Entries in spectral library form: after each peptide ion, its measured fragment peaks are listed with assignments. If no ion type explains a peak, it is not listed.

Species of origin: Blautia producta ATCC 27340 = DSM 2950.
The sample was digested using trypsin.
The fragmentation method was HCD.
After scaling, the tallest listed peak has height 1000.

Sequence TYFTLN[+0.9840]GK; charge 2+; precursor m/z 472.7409
237.123 : 1000 a2+
680.362 : 433 y6+
136.076 : 411 Y immonium
120.081 : 389 F immonium
319.161 : 288 y3+
129.102 : 220 y1-H2O+
533.292 : 159 y5+
204.135 : 158 y2+
432.246 : 137 y4+
147.113 : 129 y1+
265.117 : 96 b2+
201.123 : 93 internal-LN[+0.9840]-CO
215.139 : 89 internal-TL
130.086 : 73 y1-NH3+
197.129 : 63 internal-TL-H2O
249.123 : 55 internal-FT
186.123 : 55 y2-H2O+
414.234 : 48 y4-H2O+
229.118 : 47 internal-LN[+0.9840]
301.152 : 41 y3-H2O+
515.279 : 40 y5-H2O+
187.108 : 34 y2-NH3+
187.144 : 28 internal-TL-CO
Probability: 0.99

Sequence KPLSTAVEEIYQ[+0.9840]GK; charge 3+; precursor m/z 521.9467
598.354 : 1000 b6+
102.055 : 678 E immonium
129.102 : 660 y1-H2O+
204.133 : 528 y2+
496.238 : 512 y4+
697.422 : 379 b7+
147.112 : 374 y1+
136.075 : 374 Y immonium
475.226 : 361 y8-NH3++
738.365 : 349 y6+
867.401 : 313 y7+
609.322 : 268 y5+
315.165 : 262 y3-H2O+
130.086 : 243 y1-NH3+
849.392 : 227 y7-H2O+
955.497 : 205 b9+
333.176 : 187 y3+
187.106 : 167 y2-NH3+
826.463 : 162 b8+
580.340 : 157 b6-H2O+
Probability: 0.99

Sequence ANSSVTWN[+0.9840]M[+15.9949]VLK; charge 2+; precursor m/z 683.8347
908.459 : 1000 y7+
186.086 : 646 b2+
129.102 : 499 y1-H2O+
621.327 : 459 y5+
844.452 : 385 y7-CH4SO+
506.297 : 339 y4+
147.112 : 310 y1+
807.408 : 270 y6+
557.326 : 244 y5-CH4SO+
169.060 : 204 b2-NH3+
260.196 : 191 y2+
1007.522 : 188 y8+
943.527 : 183 y8-CH4SO+
1181.578 : 182 y10+
743.411 : 165 y6-CH4SO+
342.139 : 144 b4-H2O+
1094.539 : 142 y9+
1117.589 : 135 y10-CH4SO+
442.302 : 134 y4-CH4SO+
255.109 : 117 b3-H2O+
130.086 : 109 y1-NH3+
Probability: 0.99